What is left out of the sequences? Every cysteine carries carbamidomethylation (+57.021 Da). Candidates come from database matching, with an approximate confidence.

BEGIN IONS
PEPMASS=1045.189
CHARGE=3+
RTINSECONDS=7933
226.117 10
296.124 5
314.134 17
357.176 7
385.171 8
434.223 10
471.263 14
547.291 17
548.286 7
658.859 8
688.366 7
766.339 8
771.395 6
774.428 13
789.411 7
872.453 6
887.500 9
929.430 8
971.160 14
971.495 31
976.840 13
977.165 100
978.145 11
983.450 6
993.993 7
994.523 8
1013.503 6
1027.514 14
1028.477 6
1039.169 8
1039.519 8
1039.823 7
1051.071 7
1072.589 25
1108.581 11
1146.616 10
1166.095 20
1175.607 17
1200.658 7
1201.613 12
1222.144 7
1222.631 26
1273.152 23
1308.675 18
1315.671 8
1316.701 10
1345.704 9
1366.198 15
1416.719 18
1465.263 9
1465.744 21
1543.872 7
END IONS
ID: GFPTDATLDDIKEWLDDKGQ[+0.9840]ILNIQMR
Confidence: tentative, 55%
Close rivals: GFPTDATLDDIKEWLDDKGQILN[+0.9840]IQMR [speculative, 5%]
Observed mass: 3132.545 Da
Peak labels (top candidate):
  434.223 y3 +QMR
  774.428 y6 +LNI
  887.500 y7 +I
  1316.701 y11
  658.859 y11++
  994.523 y16++
  1051.071 y17++ +I
  1108.581 y18++ +D
  1166.095 y19++ +D
  1222.631 y20++ +L
  1273.152 y21++ +T
  1308.675 y22++ +A
  1366.198 y23++ +D
  1416.719 y24++ +T
  1465.263 y25++ +P
  977.165 y25+++
  1039.519 prec-NH3+++

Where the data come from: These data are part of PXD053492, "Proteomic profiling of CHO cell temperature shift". Sampled organism(s): Cricetulus griseus. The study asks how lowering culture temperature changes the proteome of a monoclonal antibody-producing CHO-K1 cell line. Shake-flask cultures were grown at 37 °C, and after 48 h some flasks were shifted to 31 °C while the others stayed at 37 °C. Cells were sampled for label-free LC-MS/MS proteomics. Proteins were digested with trypsin. The peptide ions were fragmented by HCD; the mass spectrometer was Orbitrap Eclipse.